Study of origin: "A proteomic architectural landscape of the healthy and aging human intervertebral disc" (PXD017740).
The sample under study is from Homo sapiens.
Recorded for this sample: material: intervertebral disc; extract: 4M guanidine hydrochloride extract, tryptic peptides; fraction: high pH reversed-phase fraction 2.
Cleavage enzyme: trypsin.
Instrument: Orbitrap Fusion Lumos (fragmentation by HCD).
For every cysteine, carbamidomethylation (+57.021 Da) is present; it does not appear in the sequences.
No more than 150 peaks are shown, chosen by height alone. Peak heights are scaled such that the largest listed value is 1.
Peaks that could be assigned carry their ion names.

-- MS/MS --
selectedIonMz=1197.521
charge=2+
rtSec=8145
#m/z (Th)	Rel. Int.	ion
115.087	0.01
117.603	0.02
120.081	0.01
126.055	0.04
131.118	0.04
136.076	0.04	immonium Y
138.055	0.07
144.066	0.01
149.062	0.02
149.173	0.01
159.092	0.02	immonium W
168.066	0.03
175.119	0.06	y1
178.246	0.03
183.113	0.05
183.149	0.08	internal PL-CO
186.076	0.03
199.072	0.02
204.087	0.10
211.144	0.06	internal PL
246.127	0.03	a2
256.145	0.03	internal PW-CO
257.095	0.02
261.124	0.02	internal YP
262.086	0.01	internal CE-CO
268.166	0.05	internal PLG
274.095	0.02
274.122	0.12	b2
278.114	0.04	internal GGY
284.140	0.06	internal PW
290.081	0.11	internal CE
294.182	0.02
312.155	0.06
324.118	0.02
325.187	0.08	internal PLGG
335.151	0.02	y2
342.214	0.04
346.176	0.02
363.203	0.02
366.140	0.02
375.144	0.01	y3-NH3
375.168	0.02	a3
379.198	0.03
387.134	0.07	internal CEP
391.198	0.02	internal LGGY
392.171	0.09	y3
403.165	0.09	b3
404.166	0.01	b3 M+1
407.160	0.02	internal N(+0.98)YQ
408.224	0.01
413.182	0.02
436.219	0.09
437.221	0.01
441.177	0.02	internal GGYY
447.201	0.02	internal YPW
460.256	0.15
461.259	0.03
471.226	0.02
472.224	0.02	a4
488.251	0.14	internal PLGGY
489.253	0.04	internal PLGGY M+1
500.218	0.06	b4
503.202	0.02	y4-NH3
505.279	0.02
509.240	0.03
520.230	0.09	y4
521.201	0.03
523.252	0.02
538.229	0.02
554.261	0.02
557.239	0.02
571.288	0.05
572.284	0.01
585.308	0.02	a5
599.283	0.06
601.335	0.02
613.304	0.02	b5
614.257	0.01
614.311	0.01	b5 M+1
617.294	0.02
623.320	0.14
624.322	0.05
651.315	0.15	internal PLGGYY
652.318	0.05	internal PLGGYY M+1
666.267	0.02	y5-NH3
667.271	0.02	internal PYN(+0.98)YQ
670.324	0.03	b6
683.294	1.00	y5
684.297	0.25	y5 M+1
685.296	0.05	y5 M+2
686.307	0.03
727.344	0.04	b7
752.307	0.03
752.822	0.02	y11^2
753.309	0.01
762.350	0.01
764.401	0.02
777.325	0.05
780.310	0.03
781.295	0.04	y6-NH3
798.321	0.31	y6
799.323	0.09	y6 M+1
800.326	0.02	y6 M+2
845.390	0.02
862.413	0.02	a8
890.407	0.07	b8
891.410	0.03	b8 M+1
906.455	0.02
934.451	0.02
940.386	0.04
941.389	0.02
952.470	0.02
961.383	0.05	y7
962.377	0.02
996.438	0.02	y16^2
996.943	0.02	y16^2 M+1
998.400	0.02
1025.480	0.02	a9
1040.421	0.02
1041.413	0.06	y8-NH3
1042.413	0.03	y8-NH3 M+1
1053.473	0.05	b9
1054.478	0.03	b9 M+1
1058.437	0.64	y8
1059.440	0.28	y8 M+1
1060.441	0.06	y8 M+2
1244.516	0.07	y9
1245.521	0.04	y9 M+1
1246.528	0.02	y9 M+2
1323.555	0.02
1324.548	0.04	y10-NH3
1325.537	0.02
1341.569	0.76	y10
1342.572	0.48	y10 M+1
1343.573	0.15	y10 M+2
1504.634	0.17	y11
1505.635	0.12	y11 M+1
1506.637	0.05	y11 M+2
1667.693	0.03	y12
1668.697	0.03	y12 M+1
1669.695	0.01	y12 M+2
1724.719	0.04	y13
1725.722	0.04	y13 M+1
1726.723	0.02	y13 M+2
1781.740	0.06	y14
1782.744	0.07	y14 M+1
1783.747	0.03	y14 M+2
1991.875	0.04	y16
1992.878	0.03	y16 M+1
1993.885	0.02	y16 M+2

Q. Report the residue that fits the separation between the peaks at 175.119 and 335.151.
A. The spacing comes out at 160.032. That corresponds to cysteine (C) with carbamidomethylation, residue mass 160.031.

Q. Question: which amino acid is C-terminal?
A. Arginine, symbol R.

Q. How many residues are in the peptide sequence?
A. 19 residues long.

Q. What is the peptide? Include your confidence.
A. ICEPLGGYYPWPYN(+0.98)YQGCR
Conf.: 99%
Close rivals: none close